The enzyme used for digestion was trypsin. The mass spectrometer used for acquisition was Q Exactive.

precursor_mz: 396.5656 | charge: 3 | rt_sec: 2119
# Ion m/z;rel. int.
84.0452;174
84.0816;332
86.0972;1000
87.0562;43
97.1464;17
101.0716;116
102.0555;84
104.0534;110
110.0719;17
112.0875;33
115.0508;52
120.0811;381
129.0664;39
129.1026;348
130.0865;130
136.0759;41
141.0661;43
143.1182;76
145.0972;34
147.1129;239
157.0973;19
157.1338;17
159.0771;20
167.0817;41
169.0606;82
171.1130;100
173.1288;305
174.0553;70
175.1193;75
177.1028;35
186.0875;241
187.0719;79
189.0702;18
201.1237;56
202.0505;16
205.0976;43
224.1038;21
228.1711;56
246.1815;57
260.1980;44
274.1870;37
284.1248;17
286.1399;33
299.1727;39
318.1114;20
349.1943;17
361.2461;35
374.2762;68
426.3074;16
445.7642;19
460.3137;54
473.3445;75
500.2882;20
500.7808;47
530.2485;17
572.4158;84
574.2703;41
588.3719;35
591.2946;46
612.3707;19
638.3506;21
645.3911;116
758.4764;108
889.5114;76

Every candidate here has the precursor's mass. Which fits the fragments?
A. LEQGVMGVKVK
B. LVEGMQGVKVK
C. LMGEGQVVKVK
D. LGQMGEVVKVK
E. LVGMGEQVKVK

D.

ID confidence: high
Peak assignments: 147.1129: y1 | 246.1815: y2 | 374.2762: y3 | 473.3445: y4 | 572.4158: y5 | 758.4764: y7 | 889.5114: y8 | 171.1130: b2 | 299.1727: b3 | 129.1026: y1-H2O | 130.0865: y1-NH3 | 228.1711: y2-H2O | 500.2882: y9-H2O²⁺ | 500.7808: y9-NH3²⁺ | 143.1182: a2 | 286.1399: int(GEV) | 318.1114: int(MGE) | 426.3074: int(VVKV) | 84.0452: Imm-E-H2O | 84.0816: Imm-K-NH3 | 86.0972: Imm-L/I | 101.0716: Imm-Q | 102.0555: Imm-E | 104.0534: Imm-M